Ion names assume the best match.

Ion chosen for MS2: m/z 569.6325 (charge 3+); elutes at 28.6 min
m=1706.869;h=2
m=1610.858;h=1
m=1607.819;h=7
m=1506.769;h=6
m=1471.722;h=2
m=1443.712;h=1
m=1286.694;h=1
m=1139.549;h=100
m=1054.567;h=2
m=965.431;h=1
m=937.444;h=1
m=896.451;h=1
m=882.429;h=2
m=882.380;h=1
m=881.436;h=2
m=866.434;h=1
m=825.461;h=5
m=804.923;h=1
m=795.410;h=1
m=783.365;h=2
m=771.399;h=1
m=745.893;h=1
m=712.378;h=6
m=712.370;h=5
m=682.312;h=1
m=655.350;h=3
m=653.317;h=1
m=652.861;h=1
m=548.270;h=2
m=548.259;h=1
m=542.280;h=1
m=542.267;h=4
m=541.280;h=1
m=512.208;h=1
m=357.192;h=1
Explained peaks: 542.267 is y(4) | 652.861 is y(11)++ | 653.317 is b(6) | 655.350 is y(5) | 712.370 is y(6) | 795.410 is y(14)-H2O++ | 825.461 is y(7) | 882.429 is b(8) | 1054.567 is y(9) | 1286.694 is y(11)-H2O | 1506.769 is y(13) | 1607.819 is y(14)
Interpretation: VTSDHLTQLGLTEHR (prob. 99%)
Modifications: none | Formula: C72H119N23O25 | Calculated mass: 1705.8747 Da

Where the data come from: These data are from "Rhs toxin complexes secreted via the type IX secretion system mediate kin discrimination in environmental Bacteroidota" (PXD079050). organism=Chryseobacterium nematophagum. Experimental condition: material: culture supernatant (secreted proteins); genotype: wild type; time: overnight culture; extract: TCA precipitation. Proteins were digested with trypsin. Tandem mass spectra were obtained on timsTOF HT.